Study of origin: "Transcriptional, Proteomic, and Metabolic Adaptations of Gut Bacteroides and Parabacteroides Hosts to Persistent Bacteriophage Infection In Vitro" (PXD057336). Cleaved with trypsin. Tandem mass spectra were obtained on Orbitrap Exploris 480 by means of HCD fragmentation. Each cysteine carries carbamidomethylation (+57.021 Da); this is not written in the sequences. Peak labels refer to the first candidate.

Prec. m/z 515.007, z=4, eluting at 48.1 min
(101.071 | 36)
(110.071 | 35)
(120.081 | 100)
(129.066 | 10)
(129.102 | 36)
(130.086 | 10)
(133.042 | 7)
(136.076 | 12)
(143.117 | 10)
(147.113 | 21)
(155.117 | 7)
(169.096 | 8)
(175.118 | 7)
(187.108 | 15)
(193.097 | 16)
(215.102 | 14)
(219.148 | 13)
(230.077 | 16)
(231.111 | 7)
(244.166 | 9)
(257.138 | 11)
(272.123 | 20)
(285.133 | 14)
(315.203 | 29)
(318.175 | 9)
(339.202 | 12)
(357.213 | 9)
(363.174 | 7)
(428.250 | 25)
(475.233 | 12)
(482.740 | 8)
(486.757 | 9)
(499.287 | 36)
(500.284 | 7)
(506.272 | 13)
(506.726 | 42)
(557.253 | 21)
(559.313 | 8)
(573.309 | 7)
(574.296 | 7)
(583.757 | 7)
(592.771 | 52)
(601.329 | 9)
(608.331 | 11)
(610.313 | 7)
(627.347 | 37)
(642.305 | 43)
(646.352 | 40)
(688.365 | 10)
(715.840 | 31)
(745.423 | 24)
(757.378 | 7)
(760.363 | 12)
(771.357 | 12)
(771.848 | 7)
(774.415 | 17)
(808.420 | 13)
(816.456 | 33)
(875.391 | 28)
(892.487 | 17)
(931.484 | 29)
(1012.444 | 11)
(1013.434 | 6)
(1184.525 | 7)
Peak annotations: Q immonium (101.071) | H immonium (110.071) | F immonium (120.081) | y1-H2O (129.102) | y1-NH3 (130.086) | C(cam) immonium (133.042) | y1 (147.113) | internal-PA (169.096) | y3 (315.203) | b3-H2O (339.202) | b3 (357.213) | b4 (428.250) | y4 (475.233) | b5 (499.287) | y9++ (506.726) | y10++ (557.253) | y5 (574.296) | y11++ (592.771) | b6-NH3 (610.313) | b6 (627.347) | y12++ (642.305) | y13++ (715.840) | y7 (760.363) | y14-NH3++ (771.357) | b7 (774.415) | y8 (875.391) | y9 (1012.444) | y11 (1184.525)
Assignment: KVEAAQFVATHDGEVCPAK (prob. 99%)
Formula: C89H141N25O29S; Theoretical neutral mass: 2056.0048 Da; Intensity explained: 60%
Likely interfering peptide: VDGLSLQNGK (2+, m/z 515.78): b2 (215.102) | b3 (272.123) | y3 (318.175) | y6 (646.352) | y8 (816.456) | y9 (931.484)